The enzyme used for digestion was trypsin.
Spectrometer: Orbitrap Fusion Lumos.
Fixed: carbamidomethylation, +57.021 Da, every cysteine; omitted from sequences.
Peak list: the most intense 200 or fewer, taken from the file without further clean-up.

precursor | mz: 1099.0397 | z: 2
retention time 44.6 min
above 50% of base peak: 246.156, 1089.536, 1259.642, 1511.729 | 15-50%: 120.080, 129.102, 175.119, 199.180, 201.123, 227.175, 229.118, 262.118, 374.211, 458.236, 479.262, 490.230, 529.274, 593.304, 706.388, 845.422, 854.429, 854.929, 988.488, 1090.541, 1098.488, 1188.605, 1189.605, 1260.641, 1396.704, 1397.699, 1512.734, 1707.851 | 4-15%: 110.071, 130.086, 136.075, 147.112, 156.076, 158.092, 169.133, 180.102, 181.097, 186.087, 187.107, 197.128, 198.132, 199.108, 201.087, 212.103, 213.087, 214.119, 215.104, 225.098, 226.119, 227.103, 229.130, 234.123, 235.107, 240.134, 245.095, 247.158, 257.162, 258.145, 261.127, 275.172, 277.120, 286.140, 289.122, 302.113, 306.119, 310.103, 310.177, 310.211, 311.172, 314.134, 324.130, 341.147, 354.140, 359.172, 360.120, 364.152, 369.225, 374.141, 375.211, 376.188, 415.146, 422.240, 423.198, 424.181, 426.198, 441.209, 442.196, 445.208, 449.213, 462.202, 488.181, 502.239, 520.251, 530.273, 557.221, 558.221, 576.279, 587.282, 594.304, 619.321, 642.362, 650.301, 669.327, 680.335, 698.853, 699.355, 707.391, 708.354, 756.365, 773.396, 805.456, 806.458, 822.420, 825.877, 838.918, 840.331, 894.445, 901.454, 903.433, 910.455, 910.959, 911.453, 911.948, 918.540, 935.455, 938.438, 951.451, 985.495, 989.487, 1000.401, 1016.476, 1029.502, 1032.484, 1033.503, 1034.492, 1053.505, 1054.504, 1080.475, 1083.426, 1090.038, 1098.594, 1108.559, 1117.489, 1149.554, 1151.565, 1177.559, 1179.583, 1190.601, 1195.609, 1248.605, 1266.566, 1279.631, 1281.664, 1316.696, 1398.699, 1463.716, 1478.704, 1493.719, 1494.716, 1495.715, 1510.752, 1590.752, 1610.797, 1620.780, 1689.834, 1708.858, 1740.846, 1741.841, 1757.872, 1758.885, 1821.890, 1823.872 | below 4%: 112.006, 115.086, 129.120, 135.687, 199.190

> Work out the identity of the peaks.
110.071 [H immonium]; 120.080 [F immonium]; 158.092 [y1-NH3]; 169.133 [int PV-CO]; 175.119 [y1]; 187.107 [int VN[+0.9840]-CO]; 197.128 [int PV]; 201.123 [a2]; 212.103 [int NP]; 213.087 [int PD]; 215.104 [int VN[+0.9840]]; 229.118 [b2]; 229.130 [y2-NH3]; 234.123 [int FN-CO]; 246.156 [y2]; 247.158 [y2 M+1]; 262.118 [int FN]; 311.172 [int NPV]; 324.130 [int N[+0.9840]HA]; 359.172 [int FNP]; 376.188 [b3]; 423.198 [int VN[+0.9840]HA]; 426.198 [int NPVN[+0.9840]]; 441.209 [y4-NH3]; 449.213 [int PVN[+0.9840]H]; 458.236 [y4]; 490.230 [b4]; 520.251 [int PVN[+0.9840]HA]; 529.274 [y5]; 530.273 [y5 M+1]; 587.282 [b5]; 619.321 [int PVN[+0.9840]HAV]; 642.362 [y6]; 669.327 [b6-NH3]; 698.853 [y13++]; 699.355 [y13++ M+1]; 756.365 [y14++]; 773.396 [y7]; 845.422 [y16-H2O++]; 854.429 [y16++]; 854.929 [y16++ M+1]; 901.454 [y8]; 938.438 [b8]; 988.488 [y9]; 989.487 [y9 M+1]; 1089.536 [y10]; 1090.541 [y10 M+1]; 1188.605 [y11]; 1189.605 [y11 M+1]; 1190.601 [y11 M+2]; 1259.642 [y12]; 1260.641 [y12 M+1]; 1396.704 [y13]; 1397.699 [y13 M+1]; 1398.699 [y13 M+2]; 1493.719 [y14-H2O]; 1494.716 [y14-H2O M+1]; 1495.715 [y14-H2O M+2]; 1511.729 [y14]; 1512.734 [y14 M+1]; 1610.797 [y15]; 1689.834 [y16-H2O]; 1707.851 [y16]; 1708.858 [y16 M+1]; 1821.890 [y17]

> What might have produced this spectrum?
* DIFNPVN[+0.9840]HAVTSQMIAPDAR 0.98

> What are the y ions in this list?
y1, y2, y4, y5, y6, y7, y8, y9, y10, y11, y12, y13, y14, y15, y16 and y17.